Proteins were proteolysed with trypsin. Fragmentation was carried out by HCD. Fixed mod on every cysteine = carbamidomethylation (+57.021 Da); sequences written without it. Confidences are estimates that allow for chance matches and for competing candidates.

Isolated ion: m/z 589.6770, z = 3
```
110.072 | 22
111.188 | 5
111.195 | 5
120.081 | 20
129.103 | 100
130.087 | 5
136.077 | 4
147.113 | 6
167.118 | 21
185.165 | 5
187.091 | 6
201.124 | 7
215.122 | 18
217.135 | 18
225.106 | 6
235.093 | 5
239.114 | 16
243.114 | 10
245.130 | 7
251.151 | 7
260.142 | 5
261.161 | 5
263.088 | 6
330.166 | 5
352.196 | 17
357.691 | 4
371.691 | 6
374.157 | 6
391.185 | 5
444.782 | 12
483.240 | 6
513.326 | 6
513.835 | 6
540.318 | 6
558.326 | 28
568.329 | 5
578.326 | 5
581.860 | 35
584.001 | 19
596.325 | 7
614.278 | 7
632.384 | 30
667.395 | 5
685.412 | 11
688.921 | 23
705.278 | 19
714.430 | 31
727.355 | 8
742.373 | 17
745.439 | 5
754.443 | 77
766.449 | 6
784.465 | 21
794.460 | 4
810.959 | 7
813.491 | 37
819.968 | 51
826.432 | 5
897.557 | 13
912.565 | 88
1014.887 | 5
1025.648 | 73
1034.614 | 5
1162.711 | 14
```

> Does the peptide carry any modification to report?
No modification to report.

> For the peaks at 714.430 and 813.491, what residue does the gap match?
The interval measures 99.061 and matches valine (V), residue mass 99.068.

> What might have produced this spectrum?
KMMLTHLVVRPGLGSK
ID confidence: 0.99

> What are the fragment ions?
immonium H: 110.072
y_1-H2O: 129.103
y_1-NH3: 130.087
y_1: 147.113
b_3-H2O^2: 187.091
internal MM-CO: 235.093
internal TH: 239.114
b_2-NH3: 243.114
internal ML: 245.130
internal HL: 251.151
b_2: 260.142
internal MM: 263.088
internal LTH: 352.196
b_6^2: 371.691
b_3-NH3: 374.157
b_3: 391.185
internal MLTH: 483.240
y_10^2: 513.326
y_6-H2O: 540.318
y_6: 558.326
y_11^2: 581.860
precursor-NH3^3: 584.001
y_12^2: 632.384
y_13^2: 688.921
y_7: 714.430
b_6: 742.373
y_14-H2O^2: 745.439
y_14^2: 754.443
b_15^2: 810.959
y_8: 813.491
y_15^2: 819.968
y_9: 912.565
y_10: 1025.648
y_11: 1162.711

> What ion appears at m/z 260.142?
mz=260.142; ion=b_2; description=the first 2 residues (KM), charge 1+

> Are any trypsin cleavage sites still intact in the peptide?
1 left uncut: after K1.